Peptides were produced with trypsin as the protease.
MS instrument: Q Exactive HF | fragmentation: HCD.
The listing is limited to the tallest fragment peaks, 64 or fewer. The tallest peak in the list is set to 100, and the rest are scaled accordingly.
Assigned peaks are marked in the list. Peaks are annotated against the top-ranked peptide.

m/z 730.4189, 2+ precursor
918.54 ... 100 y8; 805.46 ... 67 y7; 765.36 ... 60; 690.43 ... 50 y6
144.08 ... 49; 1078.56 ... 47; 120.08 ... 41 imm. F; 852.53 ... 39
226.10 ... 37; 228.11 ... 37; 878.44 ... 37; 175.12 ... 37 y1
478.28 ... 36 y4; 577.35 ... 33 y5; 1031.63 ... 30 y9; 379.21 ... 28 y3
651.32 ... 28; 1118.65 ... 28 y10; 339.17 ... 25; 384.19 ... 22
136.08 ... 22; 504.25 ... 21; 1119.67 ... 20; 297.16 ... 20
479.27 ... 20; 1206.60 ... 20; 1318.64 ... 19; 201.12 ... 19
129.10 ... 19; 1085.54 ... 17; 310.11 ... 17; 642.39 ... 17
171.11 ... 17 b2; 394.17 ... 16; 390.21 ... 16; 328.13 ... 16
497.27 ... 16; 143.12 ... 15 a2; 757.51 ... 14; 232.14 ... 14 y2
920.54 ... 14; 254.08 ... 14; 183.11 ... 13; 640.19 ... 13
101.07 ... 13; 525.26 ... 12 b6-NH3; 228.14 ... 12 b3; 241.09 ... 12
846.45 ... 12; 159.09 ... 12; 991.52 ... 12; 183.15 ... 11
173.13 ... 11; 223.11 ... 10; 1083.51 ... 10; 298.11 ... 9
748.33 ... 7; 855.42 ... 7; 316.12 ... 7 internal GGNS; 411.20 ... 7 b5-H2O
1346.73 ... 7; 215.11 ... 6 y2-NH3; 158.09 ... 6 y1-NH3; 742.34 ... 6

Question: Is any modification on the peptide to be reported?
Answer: No, none.

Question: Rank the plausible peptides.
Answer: {"LGGNSLLDLVVFGR": "99%"}

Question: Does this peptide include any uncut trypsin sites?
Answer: No missed cleavages.

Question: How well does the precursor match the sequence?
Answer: The calculated m/z is 730.4170, so the error is +2.6 ppm.